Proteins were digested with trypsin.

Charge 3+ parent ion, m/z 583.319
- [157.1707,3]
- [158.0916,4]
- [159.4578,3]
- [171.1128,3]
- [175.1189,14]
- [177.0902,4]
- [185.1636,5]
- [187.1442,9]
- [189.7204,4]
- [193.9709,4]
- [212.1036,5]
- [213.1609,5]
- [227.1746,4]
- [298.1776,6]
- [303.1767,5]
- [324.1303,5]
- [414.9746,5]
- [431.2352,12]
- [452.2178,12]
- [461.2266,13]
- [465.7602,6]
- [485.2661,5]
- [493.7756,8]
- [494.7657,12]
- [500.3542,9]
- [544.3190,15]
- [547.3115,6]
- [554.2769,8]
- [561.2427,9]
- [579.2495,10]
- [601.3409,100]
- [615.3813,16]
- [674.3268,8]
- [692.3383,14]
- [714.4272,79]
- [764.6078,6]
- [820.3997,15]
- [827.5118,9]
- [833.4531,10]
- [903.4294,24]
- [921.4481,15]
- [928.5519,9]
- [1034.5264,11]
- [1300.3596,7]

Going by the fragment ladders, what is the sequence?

Precursor (3+) at m/z 583.319: neutral mass 1746.935 Da.

y series | from C-terminus | start H2O + H+ (19.018):
y1 175.1189: +156.1011 = R
y2 303.1767: +128.0578 = Q
y3 431.2352: +128.0585 = Q
y4 544.3190: +113.0838 = L/I
y5 601.3409: +57.0219 = G
y6 714.4272: +113.0863 = L/I
y7 827.5118: +113.0846 = L/I
y8 928.5519: +101.0401 = T
Going from the last y ion to the whole peptide (MH+): 819.39 = a gap, left open

From a start of one proton (1.007), the b ions read from the N-terminal end:
b 324.1303: +323.1230 = a mass that would fit H + W
b 579.2495: +255.1192 = a gap, left open
b 692.3383: +113.0888 = L/I
b 820.3997: +128.0614 = Q
b 921.4481: +101.0484 = T
b 1034.5264: +113.0783 = L/I

Partial sequence: <gap 323.1230><gap 255.1192>LQTLLGLQQR. Any L could be I.

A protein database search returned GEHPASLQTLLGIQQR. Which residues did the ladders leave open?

GEH accounts for the 323.1230 gap (calc. 323.123).
PAS accounts for the 255.1192 gap (calc. 255.122).
The whole peptide comes to 1746.938 Da, against 1746.935 measured.

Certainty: 99%
Labelled peaks: y1-NH3+ at 158.0916, internal LG at 171.1128, y1+ at 175.1189, internal LL at 227.1746, y2+ at 303.1767, b3+ at 324.1303, y3+ at 431.2352, b9-H2O++ at 452.2178, b9++ at 461.2266, y4+ at 544.3190, b6-H2O+ at 561.2427, b6+ at 579.2495, y5+ at 601.3409, b7-H2O+ at 674.3268, b7+ at 692.3383, y6+ at 714.4272, b8+ at 820.3997, y7+ at 827.5118, b9-H2O+ at 903.4294, b9+ at 921.4481, y8+ at 928.5519, b10+ at 1034.5264